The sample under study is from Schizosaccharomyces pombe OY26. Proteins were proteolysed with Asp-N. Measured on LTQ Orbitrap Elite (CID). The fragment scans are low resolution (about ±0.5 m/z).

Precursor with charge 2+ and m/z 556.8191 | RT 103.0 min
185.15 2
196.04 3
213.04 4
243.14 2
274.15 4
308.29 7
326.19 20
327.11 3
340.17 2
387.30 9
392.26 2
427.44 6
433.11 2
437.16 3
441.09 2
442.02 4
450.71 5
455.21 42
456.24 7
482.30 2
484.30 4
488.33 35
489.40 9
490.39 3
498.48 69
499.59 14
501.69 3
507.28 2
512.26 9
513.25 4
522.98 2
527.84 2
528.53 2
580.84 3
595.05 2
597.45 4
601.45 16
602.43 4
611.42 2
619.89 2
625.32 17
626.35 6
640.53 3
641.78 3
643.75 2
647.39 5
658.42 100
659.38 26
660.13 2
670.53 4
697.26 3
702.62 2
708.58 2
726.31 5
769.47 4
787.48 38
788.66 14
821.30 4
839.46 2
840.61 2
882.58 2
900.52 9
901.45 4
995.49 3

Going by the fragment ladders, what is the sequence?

The precursor's neutral mass is 1111.624 Da, given m/z 556.8191 and charge 2+.

y series, read from the C-terminus, starting from water plus a proton (19.018):
y2 274.15: +255.13 = tentatively R + V, order unknown
y3 387.30: +113.15 = L/I
y4 488.33: +101.03 = T
y5 601.45: +113.12 = L/I
y6 658.42: +56.97 = G
y7 787.48: +129.06 = E
y8 900.52: +113.04 = L/I
Difference between MH+ and the last y ion: 212.11 = tentatively D + P, or L/I + V, order unknown

b fragments, read from the N-terminus, starting with one proton (1.007):
b2 213.04: +212.03 = tentatively D + P, or L/I + V, order unknown
b3 326.19: +113.15 = L/I
b4 455.21: +129.02 = E
b5 512.26: +57.05 = G
b6 625.32: +113.06 = L/I
b7 726.31: +100.99 = T
b8 839.46: +113.15 = L/I
b9 995.49: +156.03 = R
From the final b ion to the full peptide (MH+, water subtracted): 99.13 = V

Reading, N- to C-terminus: {212.03}LEGLTLRV (unresolved stretches are given as masses). L = Leu or Ile.

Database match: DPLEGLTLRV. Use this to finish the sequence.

DP weighs 212.080, for the gap of 212.03.
Its calculated mass is 1111.624 Da, and the precursor gives 1111.624.

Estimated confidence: very high, 99%
Ions assigned: 274.15 is y2+ +RV, 387.30 is y3+ +L, 488.33 is y4+ +T, 601.45 is y5+ +L, 658.42 is y6+ +G, 787.48 is y7+ +E, 900.52 is y8+ +L, 213.04 is b2+ +DP, 326.19 is b3+ +L, 455.21 is b4+ +E, 512.26 is b5+ +G, 625.32 is b6+ +L, 726.31 is b7+ +T, 839.46 is b8+ +L, 995.49 is b9+ +R, 498.48 is b9++, 769.47 is y7-H2O+, 882.58 is y8-H2O+, 308.29 is b3-H2O+, 437.16 is b4-H2O+, 456.24 is b4+ 13C, 489.40 is y4+ 13C, 513.25 is b5+ 13C, 602.43 is y5+ 13C, 626.35 is b6+ 13C, 659.38 is y6+ 13C, 788.66 is y7+ 13C, 901.45 is y8+ 13C